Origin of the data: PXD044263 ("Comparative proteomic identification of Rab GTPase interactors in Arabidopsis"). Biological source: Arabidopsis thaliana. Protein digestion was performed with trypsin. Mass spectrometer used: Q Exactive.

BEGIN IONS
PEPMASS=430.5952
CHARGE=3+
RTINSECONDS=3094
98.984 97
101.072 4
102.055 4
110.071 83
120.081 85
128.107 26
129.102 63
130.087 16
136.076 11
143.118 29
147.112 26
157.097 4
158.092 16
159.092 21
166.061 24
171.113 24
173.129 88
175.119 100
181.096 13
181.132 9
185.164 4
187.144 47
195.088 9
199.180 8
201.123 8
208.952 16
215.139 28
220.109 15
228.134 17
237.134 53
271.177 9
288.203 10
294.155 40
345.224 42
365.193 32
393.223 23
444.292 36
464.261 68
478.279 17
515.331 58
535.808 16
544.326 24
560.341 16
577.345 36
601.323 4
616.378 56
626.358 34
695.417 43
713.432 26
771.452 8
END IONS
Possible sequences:
* VHGVAIPTAVGIR [99%]
Modified residues: none
Chemical formula: C58H100N18O15
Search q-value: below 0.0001
Residues the ladder does not order: V1-H2
Labelled peaks:
  175.119 y1
  288.203 y2
  345.224 y3
  444.292 y4
  515.331 y5
  616.378 y6
  713.432 y7
  237.134 b2
  294.155 b3
  393.223 b4
  464.261 b5
  577.345 b6
  158.092 y1-NH3
  271.177 y2-NH3
  695.417 y7-H2O
  129.102 GV-CO internal
  143.118 VA-CO internal
  157.097 GV internal
  171.113 VA internal
  195.088 HG internal
  228.134 GVA internal
  365.193 HGVA internal
  110.071 H immonium